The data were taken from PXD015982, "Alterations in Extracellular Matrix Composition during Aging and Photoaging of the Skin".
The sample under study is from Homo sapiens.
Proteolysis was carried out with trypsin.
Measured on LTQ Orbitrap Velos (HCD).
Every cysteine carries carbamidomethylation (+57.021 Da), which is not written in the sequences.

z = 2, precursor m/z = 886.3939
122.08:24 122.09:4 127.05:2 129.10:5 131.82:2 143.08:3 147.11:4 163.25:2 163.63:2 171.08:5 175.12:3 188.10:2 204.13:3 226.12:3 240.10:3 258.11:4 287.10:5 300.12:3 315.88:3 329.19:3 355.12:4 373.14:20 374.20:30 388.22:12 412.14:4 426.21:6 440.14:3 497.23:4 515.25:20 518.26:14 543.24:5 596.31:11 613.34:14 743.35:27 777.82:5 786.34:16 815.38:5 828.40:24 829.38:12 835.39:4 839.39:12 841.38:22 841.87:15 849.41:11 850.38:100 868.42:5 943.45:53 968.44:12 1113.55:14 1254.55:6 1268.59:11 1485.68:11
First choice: DGNP(+15.99)GSDGLPGRDGSP(+15.99)GGK
Reliability: 0.40
Measured neutral mass: 1770.773 Da
Peak assignments:
ion	m/z
y1	147.11
y2	204.13
y4	374.20
y6	518.26
y10	943.45
y12	1113.55
y16	1485.68
b3	287.10
y1-18	129.10
y9-18	828.40
y9-17	829.38
b5-17	440.14
int(P(+15.99)GS-18)	240.10
int(P(+15.99)GS)	258.11
int(PGRD)	426.21
int(P(+15.99)GSDGL)	543.24